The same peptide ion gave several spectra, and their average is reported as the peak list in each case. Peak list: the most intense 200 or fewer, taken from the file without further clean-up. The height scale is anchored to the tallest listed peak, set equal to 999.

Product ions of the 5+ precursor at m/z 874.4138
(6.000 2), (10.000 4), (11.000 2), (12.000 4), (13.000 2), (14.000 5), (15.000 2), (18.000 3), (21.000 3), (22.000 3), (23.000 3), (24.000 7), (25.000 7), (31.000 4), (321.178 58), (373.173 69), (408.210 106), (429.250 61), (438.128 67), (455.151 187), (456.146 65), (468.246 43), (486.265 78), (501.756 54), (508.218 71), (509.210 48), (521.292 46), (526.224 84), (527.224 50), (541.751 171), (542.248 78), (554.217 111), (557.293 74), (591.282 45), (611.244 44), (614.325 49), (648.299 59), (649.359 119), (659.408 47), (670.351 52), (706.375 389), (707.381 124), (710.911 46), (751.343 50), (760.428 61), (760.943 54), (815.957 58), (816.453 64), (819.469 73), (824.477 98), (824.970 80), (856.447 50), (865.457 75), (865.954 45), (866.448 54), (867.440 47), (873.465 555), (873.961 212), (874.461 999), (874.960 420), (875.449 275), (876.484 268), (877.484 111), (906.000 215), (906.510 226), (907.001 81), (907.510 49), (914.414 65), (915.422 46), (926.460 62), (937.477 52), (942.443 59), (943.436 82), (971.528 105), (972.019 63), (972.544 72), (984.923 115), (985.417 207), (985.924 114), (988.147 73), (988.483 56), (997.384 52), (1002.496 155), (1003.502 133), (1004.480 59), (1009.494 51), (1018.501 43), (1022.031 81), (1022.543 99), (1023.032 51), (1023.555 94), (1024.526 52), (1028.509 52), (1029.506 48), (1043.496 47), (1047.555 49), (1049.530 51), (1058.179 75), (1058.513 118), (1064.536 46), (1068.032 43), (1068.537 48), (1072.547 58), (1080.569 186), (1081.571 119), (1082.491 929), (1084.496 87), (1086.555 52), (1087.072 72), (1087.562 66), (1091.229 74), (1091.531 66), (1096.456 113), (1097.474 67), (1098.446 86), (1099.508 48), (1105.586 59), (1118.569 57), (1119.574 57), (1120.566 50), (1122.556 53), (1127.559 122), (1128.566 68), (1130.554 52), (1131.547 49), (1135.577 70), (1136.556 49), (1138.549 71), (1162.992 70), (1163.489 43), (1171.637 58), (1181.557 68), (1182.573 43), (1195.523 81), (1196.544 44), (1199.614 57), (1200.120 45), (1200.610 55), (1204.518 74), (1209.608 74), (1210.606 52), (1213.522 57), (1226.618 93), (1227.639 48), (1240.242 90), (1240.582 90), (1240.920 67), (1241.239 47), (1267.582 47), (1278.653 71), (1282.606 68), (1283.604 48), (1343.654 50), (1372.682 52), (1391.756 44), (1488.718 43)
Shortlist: {"GEGFTSGVTNNGRDALRQNGDGVGGSITYDYEGFGIGGAISSSK": "about even"}
Peak assignments: 321.18 (y3), 408.21 (y4), 521.29 (y5), 649.36 (y7), 706.38 (y8), 707.38 (y8 13C), 819.47 (y9), 876.48 (y10), 877.48 (y10 13C), 1080.57 (y12), 1081.57 (y12 13C), 1209.61 (y13), 1210.61 (y13 13C), 1372.68 (y14), 1488.72 (y30^2)

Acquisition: The sample was obtained from Escherichia coli. Which fragmentation method? HCD.